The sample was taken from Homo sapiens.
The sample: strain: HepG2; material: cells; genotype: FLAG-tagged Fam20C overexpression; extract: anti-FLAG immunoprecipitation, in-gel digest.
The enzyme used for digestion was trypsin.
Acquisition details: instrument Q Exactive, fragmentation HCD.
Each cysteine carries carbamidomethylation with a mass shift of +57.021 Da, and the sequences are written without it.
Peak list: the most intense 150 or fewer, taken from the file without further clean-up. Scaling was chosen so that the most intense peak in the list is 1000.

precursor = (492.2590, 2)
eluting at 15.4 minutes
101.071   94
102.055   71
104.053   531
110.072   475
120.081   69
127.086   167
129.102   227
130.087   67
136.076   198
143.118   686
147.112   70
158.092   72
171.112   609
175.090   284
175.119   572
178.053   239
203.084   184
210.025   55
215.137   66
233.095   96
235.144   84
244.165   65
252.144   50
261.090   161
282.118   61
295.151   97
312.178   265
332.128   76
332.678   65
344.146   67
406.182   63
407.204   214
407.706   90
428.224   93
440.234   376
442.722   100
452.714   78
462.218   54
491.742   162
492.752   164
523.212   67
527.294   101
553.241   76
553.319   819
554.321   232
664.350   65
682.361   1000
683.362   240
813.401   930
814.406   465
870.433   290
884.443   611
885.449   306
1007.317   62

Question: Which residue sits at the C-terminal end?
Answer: Arginine, i.e. R.

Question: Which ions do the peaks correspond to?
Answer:
- Imm-Q, 101.071
- Imm-E, 102.055
- Imm-M, 104.053
- Imm-H, 110.072
- a2, 143.118
- y1-17, 158.092
- b2, 171.112
- internal AM-28, 175.090
- y1, 175.119
- internal AM, 203.084
- internal ME-28, 233.095
- internal ME, 261.090
- y2-17, 295.151
- y2, 312.178
- internal AME, 332.128
- y5-18(2+), 332.678
- y6(2+), 407.204
- y6(2+)+i, 407.706
- y3, 440.234
- y7(2+), 442.722
- y4, 553.319
- y4+i, 554.321
- y5-18, 664.350
- y5, 682.361
- y5+i, 683.362
- y6, 813.401
- y6+i, 814.406
- y7, 884.443
- y7+i, 885.449

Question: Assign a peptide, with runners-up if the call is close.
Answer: VAMEIQHR
Estimated confidence: 0.99

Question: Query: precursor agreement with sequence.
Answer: theoretical_mz=492.2582; error=+1.6 ppm.